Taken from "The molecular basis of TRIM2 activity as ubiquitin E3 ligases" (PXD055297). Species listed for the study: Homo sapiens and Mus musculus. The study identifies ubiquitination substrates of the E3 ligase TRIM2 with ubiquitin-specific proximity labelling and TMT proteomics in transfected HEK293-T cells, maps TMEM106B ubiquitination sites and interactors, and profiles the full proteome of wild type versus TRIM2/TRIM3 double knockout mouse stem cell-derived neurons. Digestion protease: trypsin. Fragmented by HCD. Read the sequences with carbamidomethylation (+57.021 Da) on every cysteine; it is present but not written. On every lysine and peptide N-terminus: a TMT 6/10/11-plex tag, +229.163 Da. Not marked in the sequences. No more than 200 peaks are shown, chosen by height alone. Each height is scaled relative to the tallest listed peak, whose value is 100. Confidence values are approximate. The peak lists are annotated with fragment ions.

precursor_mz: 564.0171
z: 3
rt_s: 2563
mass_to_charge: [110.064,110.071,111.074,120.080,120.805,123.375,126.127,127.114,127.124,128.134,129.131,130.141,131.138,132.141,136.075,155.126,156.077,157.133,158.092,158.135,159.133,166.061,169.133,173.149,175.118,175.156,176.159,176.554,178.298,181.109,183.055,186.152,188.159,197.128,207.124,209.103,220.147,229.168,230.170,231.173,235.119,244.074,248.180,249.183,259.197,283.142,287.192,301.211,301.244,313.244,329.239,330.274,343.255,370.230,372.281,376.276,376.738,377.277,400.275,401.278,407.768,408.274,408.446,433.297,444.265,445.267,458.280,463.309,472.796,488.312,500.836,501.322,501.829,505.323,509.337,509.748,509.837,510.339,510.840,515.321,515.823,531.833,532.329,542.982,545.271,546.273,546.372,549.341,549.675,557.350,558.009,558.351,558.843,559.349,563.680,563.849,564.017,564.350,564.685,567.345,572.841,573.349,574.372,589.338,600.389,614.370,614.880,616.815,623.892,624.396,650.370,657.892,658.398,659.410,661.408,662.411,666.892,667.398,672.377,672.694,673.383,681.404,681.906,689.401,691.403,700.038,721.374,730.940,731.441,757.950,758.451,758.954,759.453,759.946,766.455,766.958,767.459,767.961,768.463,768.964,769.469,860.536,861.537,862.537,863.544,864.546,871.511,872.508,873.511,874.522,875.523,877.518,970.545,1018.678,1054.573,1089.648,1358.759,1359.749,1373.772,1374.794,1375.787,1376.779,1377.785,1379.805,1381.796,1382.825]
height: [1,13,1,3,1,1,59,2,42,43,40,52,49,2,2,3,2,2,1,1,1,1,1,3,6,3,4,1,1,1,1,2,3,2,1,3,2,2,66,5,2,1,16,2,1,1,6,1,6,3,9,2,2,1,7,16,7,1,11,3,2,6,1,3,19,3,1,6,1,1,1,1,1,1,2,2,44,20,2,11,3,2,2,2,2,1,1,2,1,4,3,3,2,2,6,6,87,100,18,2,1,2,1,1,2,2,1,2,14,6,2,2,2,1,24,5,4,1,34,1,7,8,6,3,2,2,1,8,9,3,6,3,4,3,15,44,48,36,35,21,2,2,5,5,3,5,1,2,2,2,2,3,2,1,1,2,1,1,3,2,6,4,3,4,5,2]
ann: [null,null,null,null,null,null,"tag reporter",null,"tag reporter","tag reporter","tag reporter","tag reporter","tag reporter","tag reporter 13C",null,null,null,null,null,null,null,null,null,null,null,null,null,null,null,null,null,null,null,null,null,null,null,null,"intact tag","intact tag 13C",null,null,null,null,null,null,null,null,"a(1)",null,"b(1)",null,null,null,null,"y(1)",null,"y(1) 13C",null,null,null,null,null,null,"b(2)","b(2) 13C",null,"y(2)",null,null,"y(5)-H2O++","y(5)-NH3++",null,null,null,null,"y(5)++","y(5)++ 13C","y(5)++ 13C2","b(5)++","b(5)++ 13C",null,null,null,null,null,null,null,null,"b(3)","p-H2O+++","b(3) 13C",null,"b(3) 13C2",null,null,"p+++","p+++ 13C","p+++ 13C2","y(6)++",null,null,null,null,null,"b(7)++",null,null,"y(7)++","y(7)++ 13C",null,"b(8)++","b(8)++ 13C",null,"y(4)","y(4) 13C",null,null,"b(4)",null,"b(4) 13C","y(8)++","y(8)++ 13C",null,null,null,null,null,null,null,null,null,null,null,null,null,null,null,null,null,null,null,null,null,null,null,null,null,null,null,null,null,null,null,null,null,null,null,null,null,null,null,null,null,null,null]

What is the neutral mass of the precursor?
1689.029 Da, the result of (m/z minus 1.00728) times 3.

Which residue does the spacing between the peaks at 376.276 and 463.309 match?
Delta = 87.033; match: serine (S) (residue mass 87.032).

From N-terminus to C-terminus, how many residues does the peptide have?
Residues: 9.

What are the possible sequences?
{"VDLDKPTSK": "99%"}

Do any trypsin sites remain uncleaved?
None present.